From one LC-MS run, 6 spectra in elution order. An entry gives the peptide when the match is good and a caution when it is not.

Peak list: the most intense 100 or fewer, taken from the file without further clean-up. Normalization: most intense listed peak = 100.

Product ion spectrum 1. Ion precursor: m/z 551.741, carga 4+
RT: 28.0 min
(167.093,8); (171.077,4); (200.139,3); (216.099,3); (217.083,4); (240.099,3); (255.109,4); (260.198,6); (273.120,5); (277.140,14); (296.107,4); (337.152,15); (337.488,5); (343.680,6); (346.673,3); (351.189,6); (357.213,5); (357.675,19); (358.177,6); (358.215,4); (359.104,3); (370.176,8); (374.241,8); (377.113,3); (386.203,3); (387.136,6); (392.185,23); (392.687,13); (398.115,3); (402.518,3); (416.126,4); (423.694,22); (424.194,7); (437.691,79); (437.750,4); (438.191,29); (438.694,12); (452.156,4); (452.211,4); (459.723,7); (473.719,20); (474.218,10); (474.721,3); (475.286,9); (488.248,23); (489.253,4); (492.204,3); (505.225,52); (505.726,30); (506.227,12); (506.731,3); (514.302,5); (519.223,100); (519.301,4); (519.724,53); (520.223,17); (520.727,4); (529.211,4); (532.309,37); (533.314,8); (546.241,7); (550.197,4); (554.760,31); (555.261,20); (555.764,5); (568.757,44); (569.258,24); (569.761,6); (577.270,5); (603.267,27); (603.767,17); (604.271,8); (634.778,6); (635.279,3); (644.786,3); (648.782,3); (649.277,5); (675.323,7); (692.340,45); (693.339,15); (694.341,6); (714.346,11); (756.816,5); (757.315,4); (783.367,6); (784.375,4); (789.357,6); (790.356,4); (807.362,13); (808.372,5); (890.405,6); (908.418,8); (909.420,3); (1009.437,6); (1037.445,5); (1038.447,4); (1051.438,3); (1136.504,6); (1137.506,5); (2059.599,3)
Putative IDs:
- [+57.0215]-HRHPEC[+57.0215]YVC[+57.0215]TDC[+57.0215]GTNLK (0.40)
- H[+57.0215]RHPEC[+57.0215]YVC[+57.0215]TDC[+57.0215]GTNLK (0.25)
- HRH[+57.0215]PEC[+57.0215]YVC[+57.0215]TDC[+57.0215]GTNLK (0.05)
Too few site-determining ions to place the modification firmly.
Neutral mass: 2202.935 Da
Fragment annotation (top candidate): {"167.093": "a1+", "216.099": "internal TN", "217.083": "internal TD", "255.109": "internal GTN-H2O", "260.198": "y2+", "273.120": "internal GTN", "346.673": "y6++", "351.189": "b2+", "357.213": "y3-NH3+", "357.675": "b5++", "358.177": "b5++ isotope", "359.104": "internal C[+57.0215]TD-H2O", "374.241": "y3+", "377.113": "internal C[+57.0215]TD", "386.203": "internal GTNL", "387.136": "internal PEC[+57.0215]", "437.691": "b6++", "438.191": "b6++ isotope", "438.694": "b6++ 2nd isotope", "475.286": "y4+", "488.248": "b3+", "489.253": "b3+ isotope", "514.302": "y5-H2O+", "519.223": "b7++", "519.724": "b7++ isotope", "520.223": "b7++ 2nd isotope", "520.727": "b7++ 3rd isotope", "532.309": "y5+", "533.314": "y5+ isotope", "550.197": "internal PEC[+57.0215]Y", "568.757": "b8++", "569.258": "b8++ isotope", "569.761": "b8++ 2nd isotope", "648.782": "b9++", "675.323": "y6-NH3+", "692.340": "y6+", "693.339": "y6+ isotope", "694.341": "y6+ 2nd isotope", "714.346": "b5+", "756.816": "b11++", "757.315": "b11++ isotope", "789.357": "y7-H2O+", "790.356": "y7-H2O+ isotope", "807.362": "y7+", "808.372": "y7+ isotope", "890.405": "y8-H2O+", "908.418": "y8+", "909.420": "y8+ isotope", "1009.437": "a7+", "1037.445": "b7+", "1038.447": "b7+ isotope", "1136.504": "b8+", "1137.506": "b8+ isotope"}

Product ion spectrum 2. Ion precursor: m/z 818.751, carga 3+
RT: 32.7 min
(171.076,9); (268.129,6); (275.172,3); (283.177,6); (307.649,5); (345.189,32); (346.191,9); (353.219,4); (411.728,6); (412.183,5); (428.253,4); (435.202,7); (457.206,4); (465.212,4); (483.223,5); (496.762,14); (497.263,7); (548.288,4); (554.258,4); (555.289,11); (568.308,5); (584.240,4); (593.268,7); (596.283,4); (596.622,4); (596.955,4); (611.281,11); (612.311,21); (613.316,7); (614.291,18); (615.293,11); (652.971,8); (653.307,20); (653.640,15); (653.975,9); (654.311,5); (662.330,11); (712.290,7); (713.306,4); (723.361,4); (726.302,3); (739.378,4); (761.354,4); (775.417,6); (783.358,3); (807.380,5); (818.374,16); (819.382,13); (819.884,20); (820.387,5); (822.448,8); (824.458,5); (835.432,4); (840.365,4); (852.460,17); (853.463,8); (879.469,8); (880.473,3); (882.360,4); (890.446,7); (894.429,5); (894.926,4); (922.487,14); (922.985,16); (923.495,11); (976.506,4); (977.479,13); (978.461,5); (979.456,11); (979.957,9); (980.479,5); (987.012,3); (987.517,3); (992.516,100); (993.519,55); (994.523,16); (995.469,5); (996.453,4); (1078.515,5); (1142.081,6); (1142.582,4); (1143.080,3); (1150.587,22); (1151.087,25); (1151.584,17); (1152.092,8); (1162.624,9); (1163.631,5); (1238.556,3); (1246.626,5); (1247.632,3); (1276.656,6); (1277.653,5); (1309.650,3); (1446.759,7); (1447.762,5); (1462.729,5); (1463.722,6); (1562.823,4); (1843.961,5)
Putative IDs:
- GPP[+15.9949]GSAGAPGKDGLNGLP[+15.9949]GPIGPP[+15.9949]GP[+15.9949]R (0.55)
- GPP[+15.9949]GSAGAPGKDGLNGLP[+15.9949]GPIGP[+15.9949]P[+15.9949]GPR (0.10)
Too few site-determining ions to place the modification firmly.
Neutral mass: 2453.231 Da
Fragment annotation (top candidate): {"171.076": "internal P[+15.9949]G", "268.129": "b3+", "283.177": "internal PGK", "345.189": "y3+", "346.191": "y3+ isotope", "411.728": "y8++", "412.183": "b5+", "457.206": "internal P[+15.9949]GSAGA", "465.212": "b6-H2O+", "483.223": "b6+", "496.762": "y10++", "497.263": "y10++ isotope", "555.289": "y5+", "568.308": "internal PGKDGL", "593.268": "b8-H2O+", "611.281": "b8+", "612.311": "y6+", "613.316": "y6+ isotope", "723.361": "b17-NH3++", "822.448": "y8+", "879.469": "y9+", "880.473": "y9+ isotope", "922.487": "y19++", "922.985": "y19++ isotope", "923.495": "y19++ 2nd isotope", "992.516": "y10+", "993.519": "y10+ isotope", "994.523": "y10+ 2nd isotope", "1142.081": "y25-NH3++", "1142.582": "y25-NH3++ isotope", "1143.080": "y25-NH3++ 2nd isotope", "1150.587": "y25++", "1151.087": "y25++ isotope", "1151.584": "y25++ 2nd isotope", "1152.092": "y25++ 3rd isotope", "1162.624": "y12+", "1163.631": "y12+ isotope", "1276.656": "y13+", "1277.653": "y13+ isotope", "1446.759": "y15+", "1447.762": "y15+ isotope", "1462.729": "b17+", "1463.722": "b17+ isotope", "1843.961": "y19+"}

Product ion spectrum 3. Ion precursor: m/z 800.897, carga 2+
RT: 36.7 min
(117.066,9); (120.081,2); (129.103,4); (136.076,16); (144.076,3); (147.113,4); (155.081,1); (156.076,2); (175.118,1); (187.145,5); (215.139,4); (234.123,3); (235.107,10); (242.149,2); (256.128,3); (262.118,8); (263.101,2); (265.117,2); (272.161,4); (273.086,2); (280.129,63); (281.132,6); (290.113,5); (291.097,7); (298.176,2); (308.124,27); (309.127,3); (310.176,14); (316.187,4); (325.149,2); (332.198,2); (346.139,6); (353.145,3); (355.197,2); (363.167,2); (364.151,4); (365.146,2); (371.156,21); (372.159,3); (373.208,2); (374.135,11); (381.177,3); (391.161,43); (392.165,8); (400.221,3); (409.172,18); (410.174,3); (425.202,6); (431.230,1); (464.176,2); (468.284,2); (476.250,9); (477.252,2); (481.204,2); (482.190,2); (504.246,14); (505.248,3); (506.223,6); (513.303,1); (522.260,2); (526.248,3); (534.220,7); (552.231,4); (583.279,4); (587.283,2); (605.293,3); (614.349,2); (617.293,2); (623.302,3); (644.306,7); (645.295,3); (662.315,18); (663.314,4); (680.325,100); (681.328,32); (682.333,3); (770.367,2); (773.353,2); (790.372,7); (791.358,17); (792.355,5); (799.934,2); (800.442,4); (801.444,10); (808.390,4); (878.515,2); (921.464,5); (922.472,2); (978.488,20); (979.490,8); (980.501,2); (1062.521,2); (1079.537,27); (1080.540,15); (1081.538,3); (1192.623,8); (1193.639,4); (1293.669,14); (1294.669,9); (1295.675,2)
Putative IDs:
- [+57.0215]-SYTITGLQPGTDYK (0.65)
Neutral mass: 1599.779 Da
Fragment annotation: {"117.066": "a1+", "129.103": "y1-H2O+", "136.076": "immonium Y", "147.113": "y1+", "155.081": "internal PG", "187.145": "internal TI-CO", "215.139": "internal TI", "242.149": "internal LQ", "256.128": "internal PGT", "265.117": "internal YT", "272.161": "internal ITG", "280.129": "a2+", "281.132": "a2+ isotope", "290.113": "b2-H2O+", "298.176": "internal TIT-H2O", "308.124": "b2+", "309.127": "b2+ isotope", "310.176": "y2+", "316.187": "internal TIT", "371.156": "internal PGTD", "372.159": "internal PGTD isotope", "373.208": "internal TITG", "381.177": "a3+", "391.161": "b3-H2O+", "392.165": "b3-H2O+ isotope", "400.221": "internal TGLQ", "409.172": "b3+", "410.174": "b3+ isotope", "425.202": "y3+", "504.246": "b4-H2O+", "505.248": "b4-H2O+ isotope", "522.260": "b4+", "526.248": "y4+", "534.220": "internal PGTDY", "583.279": "y5+", "605.293": "b5-H2O+", "623.302": "b5+", "662.315": "b6-H2O+", "663.314": "b6-H2O+ isotope", "680.325": "b6+", "681.328": "b6+ isotope", "682.333": "b6+ 2nd isotope", "790.372": "y7-H2O+", "791.358": "y7-NH3+", "792.355": "y7-NH3+ isotope", "808.390": "y7+", "921.464": "b8+", "922.472": "b8+ isotope", "978.488": "y9+", "979.490": "y9+ isotope", "980.501": "y9+ 2nd isotope", "1062.521": "y10-NH3+", "1079.537": "y10+", "1080.540": "y10+ isotope", "1081.538": "y10+ 2nd isotope", "1192.623": "y11+", "1293.669": "y12+", "1294.669": "y12+ isotope", "1295.675": "y12+ 2nd isotope"}

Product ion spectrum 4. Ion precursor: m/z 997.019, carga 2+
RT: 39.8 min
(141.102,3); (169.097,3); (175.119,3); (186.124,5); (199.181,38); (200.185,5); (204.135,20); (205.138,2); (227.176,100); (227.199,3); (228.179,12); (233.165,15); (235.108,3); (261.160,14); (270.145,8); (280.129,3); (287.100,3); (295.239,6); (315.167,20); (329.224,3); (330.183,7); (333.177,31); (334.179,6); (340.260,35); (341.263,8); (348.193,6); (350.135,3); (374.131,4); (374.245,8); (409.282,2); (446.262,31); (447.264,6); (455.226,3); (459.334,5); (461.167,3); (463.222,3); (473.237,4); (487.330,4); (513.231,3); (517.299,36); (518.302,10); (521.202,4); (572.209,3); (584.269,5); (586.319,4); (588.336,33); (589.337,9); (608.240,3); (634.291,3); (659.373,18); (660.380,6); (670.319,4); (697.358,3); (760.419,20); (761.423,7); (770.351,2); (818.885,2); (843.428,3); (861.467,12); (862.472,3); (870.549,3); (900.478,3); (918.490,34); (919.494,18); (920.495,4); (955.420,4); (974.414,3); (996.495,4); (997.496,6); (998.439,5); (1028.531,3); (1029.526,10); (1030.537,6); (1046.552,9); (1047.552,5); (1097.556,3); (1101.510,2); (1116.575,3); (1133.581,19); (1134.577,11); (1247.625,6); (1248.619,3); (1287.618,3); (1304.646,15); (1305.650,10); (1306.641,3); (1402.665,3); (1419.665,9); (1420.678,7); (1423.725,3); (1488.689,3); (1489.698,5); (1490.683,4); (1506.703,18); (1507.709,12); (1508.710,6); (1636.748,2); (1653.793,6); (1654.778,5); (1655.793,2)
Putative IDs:
- LLLFSDGNSQGTTAAAIEK[+57.0215] (0.75)
Neutral mass: 1992.023 Da
Fragment annotation: {"186.124": "y1-H2O+", "199.181": "a2+", "200.185": "a2+ isotope", "204.135": "y1+", "205.138": "y1+ isotope", "227.176": "b2+", "228.179": "b2+ isotope", "233.165": "internal LF-CO", "235.108": "internal FS", "261.160": "internal LF", "287.100": "internal DGN", "315.167": "y2-H2O+", "330.183": "internal LFS-H2O", "333.177": "y2+", "334.179": "y2+ isotope", "340.260": "b3+", "341.263": "b3+ isotope", "348.193": "internal LFS", "350.135": "internal FSD", "374.131": "internal SDGN", "374.245": "internal LLF", "446.262": "y3+", "447.264": "y3+ isotope", "459.334": "a4+", "463.222": "internal LFSD", "487.330": "b4+", "517.299": "y4+", "518.302": "y4+ isotope", "588.336": "y5+", "589.337": "y5+ isotope", "659.373": "y6+", "660.380": "y6+ isotope", "760.419": "y7+", "761.423": "y7+ isotope", "818.885": "y16-NH3++", "843.428": "b8-NH3+", "861.467": "y8+", "862.472": "y8+ isotope", "900.478": "y9-H2O+", "918.490": "y9+", "919.494": "y9+ isotope", "920.495": "y9+ 2nd isotope", "1028.531": "y10-H2O+", "1029.526": "y10-NH3+", "1030.537": "y10-NH3+ isotope", "1046.552": "y10+", "1047.552": "y10+ isotope", "1133.581": "y11+", "1134.577": "y11+ isotope", "1247.625": "y12+", "1248.619": "y12+ isotope", "1287.618": "y13-NH3+", "1304.646": "y13+", "1305.650": "y13+ isotope", "1419.665": "y14+", "1420.678": "y14+ isotope", "1488.689": "y15-H2O+", "1489.698": "y15-H2O+ isotope", "1506.703": "y15+", "1507.709": "y15+ isotope", "1508.710": "y15+ 2nd isotope", "1636.748": "y16-NH3+"}

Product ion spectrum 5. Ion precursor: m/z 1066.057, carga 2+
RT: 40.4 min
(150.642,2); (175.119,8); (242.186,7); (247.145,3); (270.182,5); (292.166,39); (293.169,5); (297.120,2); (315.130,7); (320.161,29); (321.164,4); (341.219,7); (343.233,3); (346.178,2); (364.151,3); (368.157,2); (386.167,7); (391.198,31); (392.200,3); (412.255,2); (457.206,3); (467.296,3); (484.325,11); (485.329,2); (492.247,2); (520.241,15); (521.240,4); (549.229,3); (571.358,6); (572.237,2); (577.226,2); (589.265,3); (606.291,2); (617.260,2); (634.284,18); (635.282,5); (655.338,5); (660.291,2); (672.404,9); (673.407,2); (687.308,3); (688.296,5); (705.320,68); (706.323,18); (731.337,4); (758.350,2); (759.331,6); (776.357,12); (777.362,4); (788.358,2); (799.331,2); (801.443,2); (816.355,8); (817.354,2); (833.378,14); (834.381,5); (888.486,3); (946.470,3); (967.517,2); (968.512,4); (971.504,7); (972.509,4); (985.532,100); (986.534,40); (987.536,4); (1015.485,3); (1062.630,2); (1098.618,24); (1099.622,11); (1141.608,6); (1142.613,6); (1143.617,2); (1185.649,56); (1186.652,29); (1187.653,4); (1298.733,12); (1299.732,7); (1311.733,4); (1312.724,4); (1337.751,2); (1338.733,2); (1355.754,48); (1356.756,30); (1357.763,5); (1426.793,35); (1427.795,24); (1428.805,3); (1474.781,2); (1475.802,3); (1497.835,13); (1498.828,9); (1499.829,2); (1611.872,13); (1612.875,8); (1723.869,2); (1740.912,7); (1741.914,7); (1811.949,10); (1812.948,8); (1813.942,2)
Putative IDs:
- [+57.0215]-VYAENAAGLSLPSETSPLVR (0.35)
Neutral mass: 2130.099 Da
Fragment annotation: {"175.119": "y1+", "292.166": "a2+", "293.169": "a2+ isotope", "297.120": "internal AEN-H2O", "315.130": "internal AEN", "320.161": "b2+", "321.164": "b2+ isotope", "364.151": "internal YAE", "386.167": "internal AENA", "391.198": "b3+", "392.200": "b3+ isotope", "467.296": "y4-NH3+", "484.325": "y4+", "485.329": "y4+ isotope", "492.247": "a4+", "520.241": "b4+", "521.240": "b4+ isotope", "571.358": "y5+", "606.291": "a5+", "617.260": "b5-NH3+", "634.284": "b5+", "635.282": "b5+ isotope", "672.404": "y6+", "673.407": "y6+ isotope", "687.308": "b6-H2O+", "688.296": "b6-NH3+", "705.320": "b6+", "706.323": "b6+ isotope", "758.350": "b7-H2O+", "759.331": "b7-NH3+", "776.357": "b7+", "777.362": "b7+ isotope", "801.443": "y7+", "816.355": "b8-NH3+", "817.354": "b8-NH3+ isotope", "833.378": "b8+", "834.381": "b8+ isotope", "888.486": "y8+", "946.470": "b9+", "967.517": "y9-H2O+", "968.512": "y9-NH3+", "985.532": "y9+", "986.534": "y9+ isotope", "987.536": "y9+ 2nd isotope", "1015.485": "b10-H2O+", "1098.618": "y10+", "1099.622": "y10+ isotope", "1185.649": "y11+", "1186.652": "y11+ isotope", "1187.653": "y11+ 2nd isotope", "1298.733": "y12+", "1299.732": "y12+ isotope", "1337.751": "y13-H2O+", "1338.733": "y13-NH3+", "1355.754": "y13+", "1356.756": "y13+ isotope", "1357.763": "y13+ 2nd isotope", "1426.793": "y14+", "1427.795": "y14+ isotope", "1428.805": "y14+ 2nd isotope", "1497.835": "y15+", "1498.828": "y15+ isotope", "1499.829": "y15+ 2nd isotope", "1611.872": "y16+", "1612.875": "y16+ isotope", "1740.912": "y17+", "1741.914": "y17+ isotope", "1811.949": "y18+", "1812.948": "y18+ isotope", "1813.942": "y18+ 2nd isotope"}

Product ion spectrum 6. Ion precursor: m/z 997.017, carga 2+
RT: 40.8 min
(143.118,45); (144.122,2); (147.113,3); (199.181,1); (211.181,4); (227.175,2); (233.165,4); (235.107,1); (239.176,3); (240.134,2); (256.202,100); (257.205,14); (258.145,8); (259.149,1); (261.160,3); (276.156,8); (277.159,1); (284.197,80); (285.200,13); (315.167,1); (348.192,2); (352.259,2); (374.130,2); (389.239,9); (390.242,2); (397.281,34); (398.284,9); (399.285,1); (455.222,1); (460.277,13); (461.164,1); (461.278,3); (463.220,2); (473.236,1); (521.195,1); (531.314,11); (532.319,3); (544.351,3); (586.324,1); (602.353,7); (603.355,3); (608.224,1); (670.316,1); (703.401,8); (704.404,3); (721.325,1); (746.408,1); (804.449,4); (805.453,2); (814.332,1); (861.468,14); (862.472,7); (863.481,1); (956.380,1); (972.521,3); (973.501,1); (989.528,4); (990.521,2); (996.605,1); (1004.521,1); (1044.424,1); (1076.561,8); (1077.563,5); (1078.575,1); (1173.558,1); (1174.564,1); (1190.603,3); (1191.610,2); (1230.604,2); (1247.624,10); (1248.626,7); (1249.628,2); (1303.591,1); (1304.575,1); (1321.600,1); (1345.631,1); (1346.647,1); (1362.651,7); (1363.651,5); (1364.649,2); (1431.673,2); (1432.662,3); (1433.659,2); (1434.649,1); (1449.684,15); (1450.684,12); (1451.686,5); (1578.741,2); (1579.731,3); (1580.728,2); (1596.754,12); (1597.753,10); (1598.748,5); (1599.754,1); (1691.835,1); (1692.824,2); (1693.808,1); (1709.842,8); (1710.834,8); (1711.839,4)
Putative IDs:
- [+57.0215]-LLLFSDGNSQGTTAAAIEK (0.65)
Neutral mass: 1992.019 Da
Fragment annotation: {"143.118": "a1+", "144.122": "a1+ isotope", "147.113": "y1+", "199.181": "internal LL-CO", "227.175": "internal LL", "233.165": "internal LF-CO", "235.107": "internal FS", "256.202": "a2+", "257.205": "a2+ isotope", "258.145": "y2-H2O+", "259.149": "y2-H2O+ isotope", "261.160": "internal LF", "276.156": "y2+", "277.159": "y2+ isotope", "284.197": "b2+", "285.200": "b2+ isotope", "315.167": "internal TAAA", "348.192": "internal LFS", "374.130": "internal SDGN", "389.239": "y3+", "390.242": "y3+ isotope", "397.281": "b3+", "398.284": "b3+ isotope", "399.285": "b3+ 2nd isotope", "460.277": "y4+", "461.278": "internal LLFS", "463.220": "internal LFSD", "531.314": "y5+", "532.319": "y5+ isotope", "544.351": "b4+", "602.353": "y6+", "603.355": "y6+ isotope", "703.401": "y7+", "704.404": "y7+ isotope", "746.408": "b6+", "804.449": "y8+", "805.453": "y8+ isotope", "861.468": "y9+", "862.472": "y9+ isotope", "863.481": "y9+ 2nd isotope", "989.528": "y10+", "1076.561": "y11+", "1077.563": "y11+ isotope", "1078.575": "y11+ 2nd isotope", "1190.603": "y12+", "1191.610": "y12+ isotope", "1230.604": "y13-NH3+", "1247.624": "y13+", "1248.626": "y13+ isotope", "1249.628": "y13+ 2nd isotope", "1345.631": "y14-NH3+", "1362.651": "y14+", "1363.651": "y14+ isotope", "1364.649": "y14+ 2nd isotope", "1431.673": "y15-H2O+", "1432.662": "y15-NH3+", "1433.659": "y15-NH3+ isotope", "1449.684": "y15+", "1450.684": "y15+ isotope", "1451.686": "y15+ 2nd isotope", "1578.741": "y16-H2O+", "1579.731": "y16-NH3+", "1580.728": "y16-NH3+ isotope", "1596.754": "y16+", "1597.753": "y16+ isotope", "1598.748": "y16+ 2nd isotope", "1599.754": "y16+ 3rd isotope", "1691.835": "y17-H2O+", "1692.824": "y17-NH3+", "1709.842": "y17+", "1710.834": "y17+ isotope", "1711.839": "y17+ 2nd isotope"}

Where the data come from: Taxonomy: Sus scrofa domesticus. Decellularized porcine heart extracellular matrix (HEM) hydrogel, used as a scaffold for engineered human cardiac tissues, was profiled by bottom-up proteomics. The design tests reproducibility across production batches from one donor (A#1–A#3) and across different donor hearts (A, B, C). Experimental condition: material: decellularized heart extracellular matrix hydrogel. Cleaved with trypsin. Instrument used: Q Exactive HF. Fragmentation used: HCD.